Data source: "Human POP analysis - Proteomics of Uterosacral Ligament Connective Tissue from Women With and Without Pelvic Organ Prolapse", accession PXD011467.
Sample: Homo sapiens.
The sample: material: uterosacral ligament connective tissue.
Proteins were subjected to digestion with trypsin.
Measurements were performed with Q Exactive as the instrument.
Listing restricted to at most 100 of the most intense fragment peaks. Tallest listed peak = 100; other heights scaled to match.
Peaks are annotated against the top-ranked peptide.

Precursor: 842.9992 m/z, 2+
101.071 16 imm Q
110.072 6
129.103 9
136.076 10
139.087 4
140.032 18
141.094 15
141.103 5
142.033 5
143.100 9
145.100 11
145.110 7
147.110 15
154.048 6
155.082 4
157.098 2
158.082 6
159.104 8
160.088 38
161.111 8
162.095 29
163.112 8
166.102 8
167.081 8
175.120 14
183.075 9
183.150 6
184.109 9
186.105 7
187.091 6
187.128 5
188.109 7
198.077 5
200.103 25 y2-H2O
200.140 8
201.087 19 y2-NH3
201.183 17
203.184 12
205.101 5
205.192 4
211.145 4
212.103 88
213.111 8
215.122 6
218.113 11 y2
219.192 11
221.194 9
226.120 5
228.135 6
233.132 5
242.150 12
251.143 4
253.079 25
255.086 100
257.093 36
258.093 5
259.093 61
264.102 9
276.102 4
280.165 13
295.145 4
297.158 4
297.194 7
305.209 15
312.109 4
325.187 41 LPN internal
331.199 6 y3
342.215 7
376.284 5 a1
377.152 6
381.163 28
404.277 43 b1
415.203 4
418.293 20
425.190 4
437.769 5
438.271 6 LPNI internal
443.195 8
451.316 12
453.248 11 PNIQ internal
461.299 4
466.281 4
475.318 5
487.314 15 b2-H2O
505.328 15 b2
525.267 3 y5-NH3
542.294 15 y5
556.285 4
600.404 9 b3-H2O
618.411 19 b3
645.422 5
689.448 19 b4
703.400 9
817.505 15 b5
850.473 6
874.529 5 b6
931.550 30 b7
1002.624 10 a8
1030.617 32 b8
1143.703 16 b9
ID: (itraq8)-VTIAQGGVLPNIQA
Match probability: 0.99
Precursor error: +0.7 ppm
Share of listed intensity explained: 29%
Bond coverage: 11 of 13
Specificity: one end was not made by the enzyme
Stretches of unproven order: P10-N11, Q13-A14